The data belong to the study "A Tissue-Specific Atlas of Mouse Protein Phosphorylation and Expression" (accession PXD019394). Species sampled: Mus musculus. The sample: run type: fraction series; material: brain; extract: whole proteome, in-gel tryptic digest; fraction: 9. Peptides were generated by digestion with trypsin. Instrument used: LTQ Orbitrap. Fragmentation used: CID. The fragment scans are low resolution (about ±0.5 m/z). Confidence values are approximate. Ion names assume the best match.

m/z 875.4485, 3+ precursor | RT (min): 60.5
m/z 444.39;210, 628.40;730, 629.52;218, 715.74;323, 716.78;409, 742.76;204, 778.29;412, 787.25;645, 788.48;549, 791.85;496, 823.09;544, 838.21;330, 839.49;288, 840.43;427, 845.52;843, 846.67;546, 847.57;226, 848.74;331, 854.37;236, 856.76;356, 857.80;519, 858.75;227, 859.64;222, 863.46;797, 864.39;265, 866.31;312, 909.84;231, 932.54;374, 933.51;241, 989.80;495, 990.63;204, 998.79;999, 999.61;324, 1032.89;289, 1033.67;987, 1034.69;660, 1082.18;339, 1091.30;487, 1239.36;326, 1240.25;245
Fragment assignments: y4 = 444.39, y6 +PS = 628.40, y7 +C(cam) = 788.48, y8 +G = 845.52, y9 +S = 932.54, y10 +T = 1033.67, b22++ = 1091.30, y6 13C = 629.52, y8 13C = 846.67, y9 13C = 933.51, y10 13C = 1034.69
Interpretation: AHSPILN(deam)TEGTVIGTVTSGC(cam)PSPSLK
Chance of being right: 35%
Alternatives: AHSPILNTEGTVIGTVTSGC(cam)PSPSLK as its M+1 isotope, 35%; none of these, 30%
Either deamidation, or the instrument picked a heavier isotope.